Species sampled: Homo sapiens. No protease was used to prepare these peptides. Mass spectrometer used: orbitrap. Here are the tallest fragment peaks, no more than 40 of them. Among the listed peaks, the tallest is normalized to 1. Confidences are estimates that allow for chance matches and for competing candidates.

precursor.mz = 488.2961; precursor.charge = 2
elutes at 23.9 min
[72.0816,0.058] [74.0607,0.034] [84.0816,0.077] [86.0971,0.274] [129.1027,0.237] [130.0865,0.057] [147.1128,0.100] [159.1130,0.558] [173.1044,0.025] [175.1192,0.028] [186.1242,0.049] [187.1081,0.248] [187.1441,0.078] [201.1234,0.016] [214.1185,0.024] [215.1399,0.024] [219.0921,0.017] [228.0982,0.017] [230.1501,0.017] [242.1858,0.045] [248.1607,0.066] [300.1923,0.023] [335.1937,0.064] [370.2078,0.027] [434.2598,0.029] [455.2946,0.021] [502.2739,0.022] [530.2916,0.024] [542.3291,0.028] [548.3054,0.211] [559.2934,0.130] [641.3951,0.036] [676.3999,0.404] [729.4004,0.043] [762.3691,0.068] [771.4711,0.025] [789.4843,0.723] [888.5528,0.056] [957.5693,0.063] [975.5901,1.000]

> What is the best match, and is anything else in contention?
SVIKNVSTK
Reliability: 99%

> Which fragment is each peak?
immonium V at 72.0816 | immonium T at 74.0607 | immonium K-NH3 at 84.0816 | immonium L/I at 86.0971 | y1-H2O at 129.1027 | y1-NH3 at 130.0865 | y1 at 147.1128 | a2 at 159.1130 | NV-CO internal at 186.1242 | b2 at 187.1081 | NV internal at 214.1185 | y2-H2O at 230.1501 | IK internal at 242.1858 | y2 at 248.1607 | b3 at 300.1923 | y3 at 335.1937 | y4 at 434.2598 | y5-H2O at 530.2916 | b5 at 542.3291 | y5 at 548.3054 | b6 at 641.3951 | y6 at 676.3999 | y7-H2O at 771.4711 | y7 at 789.4843 | y8 at 888.5528 | precursor at 975.5901

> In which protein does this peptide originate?
E3 ubiquitin-protein ligase RBBP6 (RBBP6, Q7Z6E9), residues 1347 to 1355.

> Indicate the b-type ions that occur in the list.
b2, b3, b5 and b6.

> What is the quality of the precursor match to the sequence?
Theoretical m/z = 488.2953, thus error = +1.6 ppm.

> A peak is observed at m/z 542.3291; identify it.
m/z 542.3291 is labelled b5, which refers to the first 5 residues (SVIKN), charge 1+.